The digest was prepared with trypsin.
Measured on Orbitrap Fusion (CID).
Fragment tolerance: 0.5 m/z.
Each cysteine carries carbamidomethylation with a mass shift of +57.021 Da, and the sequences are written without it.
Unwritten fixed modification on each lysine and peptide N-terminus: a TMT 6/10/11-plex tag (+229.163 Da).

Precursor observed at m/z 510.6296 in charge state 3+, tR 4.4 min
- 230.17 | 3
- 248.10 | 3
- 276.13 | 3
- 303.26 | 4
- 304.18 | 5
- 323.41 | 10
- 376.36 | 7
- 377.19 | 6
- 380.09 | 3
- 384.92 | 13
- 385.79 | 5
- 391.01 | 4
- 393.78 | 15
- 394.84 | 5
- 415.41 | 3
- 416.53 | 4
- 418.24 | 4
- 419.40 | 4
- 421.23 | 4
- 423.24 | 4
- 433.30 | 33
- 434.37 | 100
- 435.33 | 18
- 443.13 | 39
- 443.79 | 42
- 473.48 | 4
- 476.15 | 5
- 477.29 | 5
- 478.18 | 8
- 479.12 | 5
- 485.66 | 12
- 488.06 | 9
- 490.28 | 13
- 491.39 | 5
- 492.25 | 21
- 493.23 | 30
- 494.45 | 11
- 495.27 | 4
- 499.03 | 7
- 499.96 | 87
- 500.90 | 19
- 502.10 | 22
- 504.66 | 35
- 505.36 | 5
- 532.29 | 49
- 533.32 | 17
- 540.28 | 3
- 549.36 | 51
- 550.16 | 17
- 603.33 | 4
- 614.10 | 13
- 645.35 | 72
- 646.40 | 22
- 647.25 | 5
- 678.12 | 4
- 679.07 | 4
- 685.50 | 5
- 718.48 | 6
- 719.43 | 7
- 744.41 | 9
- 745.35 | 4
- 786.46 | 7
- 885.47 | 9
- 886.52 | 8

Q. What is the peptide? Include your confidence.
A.
1. VVQETVLVEER	99%

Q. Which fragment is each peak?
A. y2 304.18, y5^2 323.41, b5-H2O^2 384.92, b5^2 393.78, y7^2 423.24, y3 433.30, b6-H2O^2 434.37, b6^2 443.13, y8^2 488.06, b7^2 499.96, prec-H2O^3 504.66, y4 532.29, y4 iso1 533.32, b8^2 549.36, b9^2 614.10, y5 645.35, y5 iso1 646.40, b4 685.50, y6 744.41, y6 iso1 745.35, b5 786.46, b6 885.47

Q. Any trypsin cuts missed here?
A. No site was missed.

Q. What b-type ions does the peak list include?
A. b4, b5, b6, b7, b8 and b9.

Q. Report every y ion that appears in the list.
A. y2, y3, y4, y5, y6, y7 and y8.